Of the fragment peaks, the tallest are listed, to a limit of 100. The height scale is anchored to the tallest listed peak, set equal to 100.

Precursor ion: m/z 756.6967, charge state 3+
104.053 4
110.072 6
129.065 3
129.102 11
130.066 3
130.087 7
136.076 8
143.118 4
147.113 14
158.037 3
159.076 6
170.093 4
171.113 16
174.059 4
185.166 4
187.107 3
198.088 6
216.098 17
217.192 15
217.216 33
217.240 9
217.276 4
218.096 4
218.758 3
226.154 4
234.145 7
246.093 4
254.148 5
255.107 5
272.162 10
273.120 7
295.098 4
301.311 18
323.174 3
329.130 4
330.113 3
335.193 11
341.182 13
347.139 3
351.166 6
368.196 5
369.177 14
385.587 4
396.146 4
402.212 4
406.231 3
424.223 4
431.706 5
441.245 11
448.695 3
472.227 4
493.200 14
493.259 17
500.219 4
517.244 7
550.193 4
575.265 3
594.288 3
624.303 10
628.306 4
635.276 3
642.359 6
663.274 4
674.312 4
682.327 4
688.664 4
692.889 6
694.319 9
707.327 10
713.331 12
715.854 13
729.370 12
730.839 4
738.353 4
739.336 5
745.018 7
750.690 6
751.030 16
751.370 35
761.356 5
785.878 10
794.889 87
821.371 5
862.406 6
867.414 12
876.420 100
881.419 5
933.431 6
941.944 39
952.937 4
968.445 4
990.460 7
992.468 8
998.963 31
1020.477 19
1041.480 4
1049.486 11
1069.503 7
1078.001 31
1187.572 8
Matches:
1. LGTNMYSASRPVETHMSATSK, 99%
Formula: C94H154N28O33S2
Calculated mass: 2267.0675 Da
Precursor mass error: +0.4 ppm
Explained intensity: 66%
Bonds covered: 17 of 20
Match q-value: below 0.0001
Protein's organism: Mus musculus
Order not fixed by the main ion series: S9-R10, P11-E13
Annotation: 104.053 is imm M, 110.072 is imm H, 129.102 is y_1-H2O, 130.087 is y_1-NH3, 136.076 is imm Y, 143.118 is a_2, 147.113 is y_1, 159.076 is GT internal, 171.113 is b_2, 198.088 is TN-H2O internal, 216.098 is TN internal, 218.096 is NM-CO internal, 234.145 is y_2, 246.093 is NM internal, 254.148 is b_3-H2O, 255.107 is GTN-H2O internal, 272.162 is b_3, 273.120 is GTN internal, 329.130 is TNM-H2O internal, 335.193 is y_3, 347.139 is TNM internal, 368.196 is b_4-H2O, 369.177 is b_4-NH3, 402.212 is SASR internal, 406.231 is y_4, 431.706 is y_8^2, 493.259 is y_5, 500.219 is b_5-NH3, 517.244 is b_5, 594.288 is y_11^2, 624.303 is y_6, 663.274 is b_6-NH3, 715.854 is y_13^2, 750.690 is parent-H2O^3, 751.030 is parent-NH3^3, 751.370 is y_14^2, 761.356 is y_7, 785.878 is y_15-H2O^2, 794.889 is y_15^2, 862.406 is y_8, 867.414 is y_16-H2O^2, 876.420 is y_16^2, 933.431 is y_17-NH3^2, 941.944 is y_17^2, 990.460 is y_18-NH3^2, 998.963 is y_18^2, 1049.486 is y_19^2, 1078.001 is y_20^2, 1187.572 is y_11

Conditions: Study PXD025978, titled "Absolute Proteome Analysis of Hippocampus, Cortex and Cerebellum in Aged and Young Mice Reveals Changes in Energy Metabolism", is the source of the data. The analysed material came from Mus musculus. Proteins were digested with trypsin. Mass spectrometer: Q Exactive HF. Fragmentation method: HCD.